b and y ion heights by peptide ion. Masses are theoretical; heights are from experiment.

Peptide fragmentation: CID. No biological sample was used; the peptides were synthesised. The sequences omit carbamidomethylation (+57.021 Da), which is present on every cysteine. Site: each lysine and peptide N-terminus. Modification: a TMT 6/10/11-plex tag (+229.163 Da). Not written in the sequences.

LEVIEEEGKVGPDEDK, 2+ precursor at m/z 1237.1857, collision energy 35
376.276,0.420 = y1
472.297,0.310 = b2
491.303,0.090 = y2
571.365,0.300 = b3
620.345,0.530 = y3
673.390,0.030 = y8²⁺
684.449,0.280 = b4
701.901,0.130 = y9²⁺
735.372,0.070 = y4
743.432,0.070 = b9²⁺
766.422,0.060 = y10²⁺
792.966,0.120 = b10²⁺
813.492,0.350 = b5
821.477,0.110 = b11²⁺
830.943,0.110 = y11²⁺
832.425,0.270 = y5
870.003,0.030 = b12²⁺
889.446,1.000 = y6
895.465,0.080 = y12²⁺
927.517,0.380 = b13²⁺
942.535,0.350 = b6
952.007,0.080 = y13²⁺
988.515,0.470 = y7
992.038,0.050 = b14²⁺
1001.541,0.160 = y14²⁺
1049.551,0.670 = b15²⁺
1066.062,0.090 = y15²⁺
1071.577,0.500 = b7
1128.599,0.090 = b8
1345.773,0.100 = y8
1402.794,0.520 = y9
1485.856,0.570 = b9
1531.837,0.140 = y10
1584.925,0.670 = b10
1641.946,0.210 = b11
1660.879,0.130 = y11
1738.999,0.030 = b12
1789.922,0.120 = y12
1854.026,0.360 = b13
1903.006,0.080 = y13
1983.069,0.040 = b14

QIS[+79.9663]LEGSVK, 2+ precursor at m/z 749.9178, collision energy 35
310.202,0.020 = y4²⁺
358.229,0.440 = b1
376.276,0.750 = y1
471.313,0.400 = b2
475.344,0.260 = y2
562.376,0.190 = y3
571.307,0.090 = y8²⁺
619.398,1.000 = y4
638.311,0.150 = b3
861.524,0.820 = y6
880.438,0.410 = b5
937.459,0.080 = b6
1024.491,0.010 = b7
1028.523,0.230 = y7
1123.560,0.120 = b8
1141.607,0.110 = y8

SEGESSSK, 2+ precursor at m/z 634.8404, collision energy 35
317.202,0.260 = b1
376.276,0.380 = y1
446.245,0.740 = b2
463.308,0.320 = y2
476.743,0.010 = y7²⁺
503.266,0.300 = b3
550.340,0.980 = y3
637.372,0.040 = y4
719.341,0.200 = b5
766.414,0.090 = y5
806.373,0.190 = b6
823.436,1.000 = y6
893.405,0.220 = b7
952.478,0.400 = y7

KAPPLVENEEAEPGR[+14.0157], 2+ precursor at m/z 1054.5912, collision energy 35
343.209,0.250 = y3
472.251,0.010 = y4
543.289,0.120 = y5
587.428,0.880 = b1
597.387,0.030 = b7²⁺
654.408,0.070 = b8²⁺
658.465,0.650 = b2
672.331,0.110 = y6
718.929,0.090 = b9²⁺
725.862,0.060 = y13²⁺
755.518,0.040 = b3
783.451,0.180 = b10²⁺
801.374,0.050 = y7
818.969,0.120 = b11²⁺
883.490,0.250 = b12²⁺
915.417,0.220 = y8
932.017,0.010 = b13²⁺
960.528,0.020 = b14²⁺
965.655,0.100 = b5
1044.459,0.040 = y9
1064.723,0.080 = b6
1143.528,0.060 = y10
1193.766,0.170 = b7
1256.612,0.040 = y11
1307.809,0.050 = b8
1353.664,0.110 = y12
1436.851,0.120 = b9
1450.717,1.000 = y13
1521.754,0.400 = y14
1565.894,0.150 = b10
1636.931,0.060 = b11
1765.974,0.390 = b12
1920.048,0.020 = b14

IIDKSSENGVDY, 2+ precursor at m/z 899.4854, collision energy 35
343.254,0.030 = b1
456.338,0.020 = b2
551.847,0.020 = b6²⁺
571.365,0.200 = b3
616.369,0.070 = b7²⁺
673.390,0.120 = b8²⁺
701.901,0.170 = b9²⁺
728.362,0.010 = y11²⁺
751.435,0.230 = b10²⁺
808.948,1.000 = b11²⁺
928.623,0.010 = b4
1227.605,0.160 = y9
1231.730,0.020 = b7
1342.632,0.030 = y10
1455.716,0.030 = y11

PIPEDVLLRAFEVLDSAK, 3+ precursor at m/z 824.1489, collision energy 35
376.276,0.110 = y1
440.307,0.220 = b2
447.313,0.030 = y2
534.345,0.580 = y3
569.321,0.010 = y8²⁺
631.887,0.070 = b9²⁺
649.372,0.130 = y4
666.402,0.070 = b4
667.406,0.040 = b10²⁺
682.890,0.040 = y10²⁺
739.432,0.050 = y11²⁺
740.940,0.060 = b11²⁺
762.456,0.110 = y5
781.429,0.420 = b5
795.974,0.090 = y12²⁺
805.461,0.250 = b12²⁺
845.509,0.430 = y13²⁺
854.995,0.080 = b13²⁺
861.524,0.100 = y6
880.498,0.040 = b6
903.022,0.120 = y14²⁺
911.537,0.090 = b14²⁺
967.543,0.020 = y15²⁺
969.051,1.000 = b15²⁺
990.567,0.040 = y7
993.582,0.040 = b7
1012.567,0.030 = b16²⁺
1016.070,0.360 = y16²⁺
1048.085,0.060 = b17²⁺
1072.612,0.050 = y17²⁺
1106.666,0.030 = b8
1137.635,0.030 = y8
1208.672,0.050 = y9
1708.984,0.010 = b13

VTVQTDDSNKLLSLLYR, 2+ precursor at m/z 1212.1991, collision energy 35
430.286,0.100 = b2
451.266,0.030 = y3
529.355,0.110 = b3
564.350,0.040 = y4
651.382,0.100 = y5
657.413,0.150 = b4
674.929,0.010 = y9²⁺
718.445,0.140 = y10²⁺
758.461,0.070 = b5
764.466,0.100 = y6
773.927,0.030 = b10²⁺
775.959,0.300 = y11²⁺
830.470,0.060 = b11²⁺
833.472,0.010 = y12²⁺
873.488,0.560 = b6
877.551,0.080 = y7
883.996,0.030 = y13²⁺
887.012,0.080 = b12²⁺
930.528,0.080 = b13²⁺
948.025,0.020 = y14²⁺
987.070,0.050 = b14²⁺
988.515,0.820 = b7
997.560,0.080 = y15²⁺
1043.612,0.170 = b15²⁺
1048.083,0.130 = y16²⁺
1075.547,0.040 = b8
1125.143,0.220 = b16²⁺
1189.590,0.060 = b9
1234.808,0.060 = y8
1348.851,0.040 = y9
1435.883,1.000 = y10
1546.848,0.080 = b10
1550.910,0.620 = y11
1659.932,0.100 = b11
1665.937,0.110 = y12
1766.985,0.140 = y13
1773.016,0.130 = b12
1860.048,0.050 = b13
1895.044,0.110 = y14
1973.132,0.030 = b14
1994.112,0.070 = y15

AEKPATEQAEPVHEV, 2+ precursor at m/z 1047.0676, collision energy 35
384.188,0.160 = y3
430.250,0.060 = b2
483.256,0.010 = y4
580.309,0.260 = y5
593.348,0.030 = b7²⁺
657.377,0.050 = b8²⁺
692.895,0.060 = b9²⁺
709.352,0.010 = y6
757.417,0.590 = b10²⁺
780.389,0.050 = y7
787.508,0.290 = b3
805.943,0.110 = b11²⁺
832.446,0.070 = y13²⁺
855.477,0.530 = b12²⁺
884.561,0.030 = b4
896.968,0.070 = y14²⁺
908.447,0.030 = y8
924.007,0.700 = b13²⁺
955.598,0.070 = b5
988.528,1.000 = b14²⁺
1056.645,0.020 = b6
1138.537,0.040 = y10
1185.688,0.150 = b7
1209.575,0.020 = y11
1306.627,0.130 = y12
1313.747,0.080 = b8
1384.784,0.120 = b9
1513.826,0.730 = b10
1610.879,0.020 = b11
1663.885,0.040 = y13
1709.947,0.150 = b12

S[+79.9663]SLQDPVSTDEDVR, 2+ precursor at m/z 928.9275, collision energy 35
274.187,0.080 = y2
389.214,0.020 = y3
397.169,0.040 = b1
484.201,0.020 = b2
509.246,0.010 = y9²⁺
518.257,0.080 = y4
566.759,0.020 = y10²⁺
597.285,0.040 = b3
630.789,0.030 = y11²⁺
633.284,0.030 = y5
687.331,0.040 = y12²⁺
725.343,0.150 = b4
730.847,0.040 = y13²⁺
734.332,0.070 = y6
821.364,0.180 = y7
840.370,0.760 = b5
920.432,0.140 = y8
1017.485,1.000 = y9
1036.491,0.060 = b7
1123.523,0.030 = b8
1132.512,0.120 = y10
1224.571,0.020 = b9
1260.570,0.050 = y11
1339.598,0.060 = b10
1373.654,0.020 = y12
1460.686,0.050 = y13
1468.641,0.020 = b11
1583.668,0.100 = b12
1682.736,0.070 = b13

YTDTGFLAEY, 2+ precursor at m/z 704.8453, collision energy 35
311.124,0.294 = y2
382.161,0.235 = y3
494.281,0.059 = b2
495.245,0.294 = y4
609.308,0.118 = b3
642.313,0.118 = y5
710.356,0.059 = b4
767.377,0.118 = b5
800.383,0.059 = y7
914.446,0.941 = b6
915.409,0.294 = y8
1016.457,0.118 = y9
1027.530,1.000 = b7
1098.567,1.000 = b8
1227.609,0.235 = b9

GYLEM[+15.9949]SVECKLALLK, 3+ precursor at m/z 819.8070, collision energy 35
287.192,0.074 = b1
301.726,0.049 = y3²⁺
376.276,0.802 = y1
450.255,0.259 = b2
489.360,0.691 = y2
563.339,0.271 = b3
572.415,0.235 = y6²⁺
602.444,0.704 = y3
652.430,1.000 = y7²⁺
673.481,0.938 = y4
692.382,0.654 = b4
716.952,0.383 = y8²⁺
766.486,0.420 = y9²⁺
786.565,0.568 = y5
810.002,0.333 = y10²⁺
836.428,0.370 = b10²⁺
839.417,0.074 = b5
883.520,0.407 = y11²⁺
892.970,0.346 = b11²⁺
926.449,0.111 = b6
928.489,0.864 = b12²⁺
948.041,0.210 = y12²⁺
985.031,0.901 = b13²⁺
1004.583,0.271 = y13²⁺
1025.517,0.136 = b7
1041.573,0.802 = b14²⁺
1086.115,0.123 = y14²⁺
1143.823,0.185 = y6
1154.560,0.284 = b8
1303.854,0.037 = y7
1314.591,0.049 = b9
1432.896,0.062 = y8